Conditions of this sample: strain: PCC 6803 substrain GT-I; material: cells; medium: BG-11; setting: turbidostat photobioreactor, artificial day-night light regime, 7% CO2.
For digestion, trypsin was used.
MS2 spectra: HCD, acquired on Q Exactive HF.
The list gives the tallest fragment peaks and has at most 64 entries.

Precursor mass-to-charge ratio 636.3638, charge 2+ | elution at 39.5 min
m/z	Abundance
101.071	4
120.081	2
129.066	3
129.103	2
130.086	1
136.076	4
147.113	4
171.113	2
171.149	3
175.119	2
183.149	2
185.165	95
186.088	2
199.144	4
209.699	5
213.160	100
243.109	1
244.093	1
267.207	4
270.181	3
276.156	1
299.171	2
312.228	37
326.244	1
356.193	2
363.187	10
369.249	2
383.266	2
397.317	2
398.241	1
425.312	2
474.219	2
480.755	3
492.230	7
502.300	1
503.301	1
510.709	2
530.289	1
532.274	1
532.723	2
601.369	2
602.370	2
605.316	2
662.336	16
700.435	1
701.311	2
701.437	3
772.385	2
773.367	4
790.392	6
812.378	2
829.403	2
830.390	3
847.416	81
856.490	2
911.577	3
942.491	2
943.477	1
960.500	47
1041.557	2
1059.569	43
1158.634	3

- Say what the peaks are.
  213.160 [b2] | 185.165 [a2] | 847.416 [y8] | 960.500 [y9] | 1059.569 [y10] | 312.228 [b3] | 662.336 [y6] | 363.187 [y3] | 492.230 [y4] | 790.392 [y7] | 773.367 [y7-NH3] | 147.113 [y1] | 199.144 [int. VV] | 101.071 [imm(Q)] | 270.181 [int. VIG] | 480.755 [y9^2] | 1158.634 [y11] | 171.149 [int. VV-CO] | 830.390 [y8-NH3] | 605.316 [y5] | 397.317 [a4] | 171.113 [int. IG] | 425.312 [b4] | 129.103 [y1-H2O] | 942.491 [y9-H2O] | 829.403 [y8-H2O] | 474.219 [y4-H2O] | 1041.557 [y10-H2O] | 299.171 [int. IGQ] | 772.385 [y7-H2O] | 369.249 [int. VVIG] | 356.193 [int. IGQG] | 186.088 [int. GQ] | 530.289 [y10^2] | 398.241 [int. VIGQ] | 943.477 [y9-NH3] | 130.086 [y1-NH3] | 243.109 [int. GQG] | 276.156 [y2]

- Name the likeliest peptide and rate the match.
  1) LVVIGQGLESEK: near certain, 99%
Probably co-isolated: GADDPIVVAGNIK, charge 2, m/z 634.85; its peaks: 129.066 [b2] | 244.093 [b3] | 502.300 [y5] | 601.369 [y6] | 700.435 [y7]